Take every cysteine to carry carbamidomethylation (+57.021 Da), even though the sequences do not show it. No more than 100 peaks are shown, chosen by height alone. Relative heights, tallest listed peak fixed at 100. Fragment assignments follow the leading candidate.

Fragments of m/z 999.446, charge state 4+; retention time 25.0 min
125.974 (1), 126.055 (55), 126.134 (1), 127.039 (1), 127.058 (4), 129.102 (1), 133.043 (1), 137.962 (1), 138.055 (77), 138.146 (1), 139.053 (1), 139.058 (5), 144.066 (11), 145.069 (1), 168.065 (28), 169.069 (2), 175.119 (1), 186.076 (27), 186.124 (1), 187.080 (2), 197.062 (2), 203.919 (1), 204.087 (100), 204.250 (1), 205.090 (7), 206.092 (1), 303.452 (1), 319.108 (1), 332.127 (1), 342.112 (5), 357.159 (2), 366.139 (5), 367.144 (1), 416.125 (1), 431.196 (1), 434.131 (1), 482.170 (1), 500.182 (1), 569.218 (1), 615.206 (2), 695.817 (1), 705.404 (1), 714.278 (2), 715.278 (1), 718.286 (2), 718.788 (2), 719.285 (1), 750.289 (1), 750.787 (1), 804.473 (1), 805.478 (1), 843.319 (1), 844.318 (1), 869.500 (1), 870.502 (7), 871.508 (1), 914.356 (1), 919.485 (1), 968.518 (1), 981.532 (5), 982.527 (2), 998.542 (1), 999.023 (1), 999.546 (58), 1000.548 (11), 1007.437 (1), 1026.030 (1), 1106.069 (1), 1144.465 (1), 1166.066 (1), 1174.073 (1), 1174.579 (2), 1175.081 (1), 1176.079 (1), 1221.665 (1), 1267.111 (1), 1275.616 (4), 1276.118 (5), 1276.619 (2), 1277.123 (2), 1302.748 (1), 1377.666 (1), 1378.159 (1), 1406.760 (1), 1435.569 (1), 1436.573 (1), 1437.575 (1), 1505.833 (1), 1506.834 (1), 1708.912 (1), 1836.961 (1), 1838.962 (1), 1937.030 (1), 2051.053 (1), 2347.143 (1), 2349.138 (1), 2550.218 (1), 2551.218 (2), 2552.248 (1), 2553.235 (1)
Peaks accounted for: 342.112 = y2, 615.206 = y5, 714.278 = y6, 843.319 = y7, 804.473 = b8, 1302.748 = b13, 482.170 = y4-H2O, 138.055 = oxonium HexNAc fragment, 144.066 = oxonium HexNAc fragment, 168.065 = oxonium HexNAc-2H2O, 186.076 = oxonium HexNAc-H2O, 204.087 = oxonium HexNAc, 366.139 = oxonium HexHexNAc, 1174.073 = Y0++, 1275.616 = Y1++, 186.124 = internal-GK, 319.108 = internal-GTC, 332.127 = internal-MAE, 431.196 = internal-VMAE, 434.131 = internal-DGTC, 133.043 = Imm-C(cam), 139.058 = oxonium HexNAc fragment iso1, 145.069 = oxonium HexNAc fragment iso1, 169.069 = oxonium HexNAc-2H2O iso1, 187.080 = oxonium HexNAc-H2O iso1, 205.090 = oxonium HexNAc iso1, 206.092 = oxonium HexNAc iso2, 367.144 = oxonium HexHexNAc iso1, 715.278 = y6 iso1, 805.478 = b8 iso1, 844.318 = y7 iso1, 1174.579 = Y0++ iso1, 1175.081 = Y0++ iso2, 1276.118 = Y1++ iso1, 1276.619 = Y1++ iso2, 1277.123 = Y1++ iso3
Peptide call: LAGKPTHVNVSVVMAEVDGTCY, glycosylated (about 1648 Da of glycan, composition uncertain)
Probability correct: 90%
Could also be: none

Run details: Source organism: Homo sapiens. Experimental condition: material: sputum. Digestion protease: trypsin. The peptides were measured on Q Exactive HF.